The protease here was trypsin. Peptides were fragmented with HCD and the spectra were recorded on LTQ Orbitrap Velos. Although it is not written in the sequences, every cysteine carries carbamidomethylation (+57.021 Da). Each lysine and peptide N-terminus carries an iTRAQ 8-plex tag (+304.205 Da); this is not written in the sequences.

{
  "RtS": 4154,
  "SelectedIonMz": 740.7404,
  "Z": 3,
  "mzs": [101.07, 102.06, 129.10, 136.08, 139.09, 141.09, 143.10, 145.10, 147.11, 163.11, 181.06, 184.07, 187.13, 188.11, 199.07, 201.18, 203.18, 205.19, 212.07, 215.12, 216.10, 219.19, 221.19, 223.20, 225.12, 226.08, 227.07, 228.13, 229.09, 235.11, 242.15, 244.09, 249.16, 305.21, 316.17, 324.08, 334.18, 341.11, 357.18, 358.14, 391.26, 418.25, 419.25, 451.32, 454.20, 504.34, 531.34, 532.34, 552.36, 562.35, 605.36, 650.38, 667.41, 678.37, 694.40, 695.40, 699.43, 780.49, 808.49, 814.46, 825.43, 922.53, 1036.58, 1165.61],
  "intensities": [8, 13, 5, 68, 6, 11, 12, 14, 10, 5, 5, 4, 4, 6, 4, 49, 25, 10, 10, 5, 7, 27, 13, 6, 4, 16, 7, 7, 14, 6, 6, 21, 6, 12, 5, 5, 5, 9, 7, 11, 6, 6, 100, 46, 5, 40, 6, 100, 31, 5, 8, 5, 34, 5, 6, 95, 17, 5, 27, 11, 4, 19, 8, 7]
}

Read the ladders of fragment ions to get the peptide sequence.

The precursor ion (m/z 740.7404, charge 3+) has a neutral mass of 2219.199 Da.

Series: y; read from: C-terminus; start: water plus a proton (19.018):
y1 451.32: +432.30 = K(+304.21)
y2 552.36: +101.04 = T
y3 699.43: +147.07 = F
y4 814.46: +115.03 = D
MH+ minus the last y ion: 1405.75 = an unresolved gap

b series, read from the N-terminus, starting from a proton (1.007):
b1 419.25: +418.24 = N with the terminal +304.21
b2 532.34: +113.09 = L/I
b3 695.40: +163.06 = Y
b4 808.49: +113.09 = L/I
b5 922.53: +114.04 = N
b6 1036.58: +114.05 = N
b7 1165.61: +129.03 = E

Across the two ladders, b 1165.61 to the complement of y 814.46: 241.14 = tentatively L/I + Q, order unknown

These steps get as far as NLYLNNE(241.14 Da)DFTK, leaving the gaps open. L is written for L/I.

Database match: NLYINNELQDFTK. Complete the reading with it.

The gap of 241.14 is LQ, calculated 241.143.
Its calculated mass is 2219.205 Da, and the precursor gives 2219.199.

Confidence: high, 99%
Matched peaks: 451.32 is y1, 552.36 is y2, 699.43 is y3, 814.46 is y4, 419.25 is b1, 532.34 is b2, 695.40 is b3, 808.49 is b4, 922.53 is b5, 1036.58 is b6, 1165.61 is b7, 678.37 is b3-NH3, 391.26 is a1, 504.34 is a2, 667.41 is a3, 780.49 is a4, 216.10 is NE-CO internal, 226.08 is NE-H2O internal, 228.13 is IN internal, 229.09 is NN internal, 242.15 is LQ internal, 244.09 is NE internal, 357.18 is NEL internal, 358.14 is NNE internal, 101.07 is Imm-Q, 102.06 is Imm-E, 136.08 is Imm-Y, 305.21 is whole tag